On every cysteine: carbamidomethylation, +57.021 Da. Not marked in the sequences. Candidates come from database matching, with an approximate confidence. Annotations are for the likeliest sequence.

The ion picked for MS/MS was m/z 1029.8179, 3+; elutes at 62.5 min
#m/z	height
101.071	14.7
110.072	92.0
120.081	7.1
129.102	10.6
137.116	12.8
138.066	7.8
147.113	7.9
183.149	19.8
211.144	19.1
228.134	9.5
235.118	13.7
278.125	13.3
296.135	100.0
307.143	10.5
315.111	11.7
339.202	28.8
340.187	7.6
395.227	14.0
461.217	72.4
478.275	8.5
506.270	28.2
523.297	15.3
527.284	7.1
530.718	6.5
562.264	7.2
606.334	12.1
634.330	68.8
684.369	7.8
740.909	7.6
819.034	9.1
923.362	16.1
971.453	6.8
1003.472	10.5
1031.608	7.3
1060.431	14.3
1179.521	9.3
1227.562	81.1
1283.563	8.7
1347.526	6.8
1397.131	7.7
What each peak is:
y1: 147.113
y2: 307.143
y4: 461.217
y5: 562.264
y9: 923.362
y10: 1060.431
y10^2+: 530.718
y13: 1347.526
y23^2+: 1227.562
b3: 296.135
b5: 506.270
b6: 634.330
b13^2+: 684.369
b14^2+: 740.909
y1-H2O: 129.102
b3-H2O: 278.125
a5: 478.275
a6: 606.334
internal PL-CO: 183.149
internal PL: 211.144
internal HP: 235.118
internal PGC: 315.111
internal PLQ: 339.202
internal PLE: 340.187
internal PPLS: 395.227
immonium Q: 101.071
immonium H: 110.072
Ranking: {"TGHPLQPPLSPLELMEASEHGGCSTPGCK": 0.90}
PTMs: only the fixed ones | Theoretical neutral mass: 3086.4260 Da | Precursor error: +1.9 ppm | Matched intensity: 85% | Protein match: Lethal(3)malignant brain tumor-like protein 3 (L3MBTL3, Q96JM7) | Stretches of unproven order: T1-H3, P4-L5, P7-E13, M15-E16, A17-E19, G21-S24, P26-G27

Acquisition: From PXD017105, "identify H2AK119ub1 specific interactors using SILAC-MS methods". The sample under study is from Homo sapiens. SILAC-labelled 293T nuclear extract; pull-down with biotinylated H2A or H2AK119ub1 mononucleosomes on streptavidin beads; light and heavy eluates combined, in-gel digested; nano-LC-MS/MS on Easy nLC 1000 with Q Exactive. Experimental condition: strain: HEK293T; material: nuclear extract pull-down; extract: mononucleosome pull-down, in-gel digest; bait: H2AK119ub1 mononucleosome and unmodified H2A mononucleosome mixed. Protease: trypsin. Fragmentation by HCD; spectra measured on Q Exactive.